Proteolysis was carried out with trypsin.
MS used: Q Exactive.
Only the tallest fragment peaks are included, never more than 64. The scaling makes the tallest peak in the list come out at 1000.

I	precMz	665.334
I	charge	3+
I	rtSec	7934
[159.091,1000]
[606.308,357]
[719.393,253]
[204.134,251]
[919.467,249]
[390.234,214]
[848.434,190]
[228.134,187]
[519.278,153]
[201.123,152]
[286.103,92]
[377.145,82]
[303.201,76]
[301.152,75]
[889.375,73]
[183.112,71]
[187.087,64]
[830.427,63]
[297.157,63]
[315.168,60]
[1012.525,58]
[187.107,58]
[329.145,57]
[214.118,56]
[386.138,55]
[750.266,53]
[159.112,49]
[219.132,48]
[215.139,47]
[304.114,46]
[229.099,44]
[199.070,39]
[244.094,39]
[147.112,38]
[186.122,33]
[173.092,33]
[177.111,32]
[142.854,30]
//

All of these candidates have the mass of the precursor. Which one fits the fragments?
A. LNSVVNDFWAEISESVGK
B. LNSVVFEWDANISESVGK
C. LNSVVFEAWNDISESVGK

(A)
b and y ions that find a matching peak: 11 for A, 9 for B and 9 for C.

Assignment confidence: 0.99
Peak labels: y1 at 147.112; imm W at 159.091; internal IS-18 at 183.112; y2-18 at 186.122; y2-17 at 187.107; internal IS at 201.123; y2 at 204.134; internal VN at 214.118; b2 at 228.134; internal SES-18 at 286.103; b3-18 at 297.157; internal NSV at 301.152; y3 at 303.201; internal SES at 304.114; b3 at 315.168; internal VND at 329.145; internal NDF at 377.145; y4 at 390.234; y5 at 519.278; y6 at 606.308; y7 at 719.393; y8-18 at 830.427; y8 at 848.434; y9 at 919.467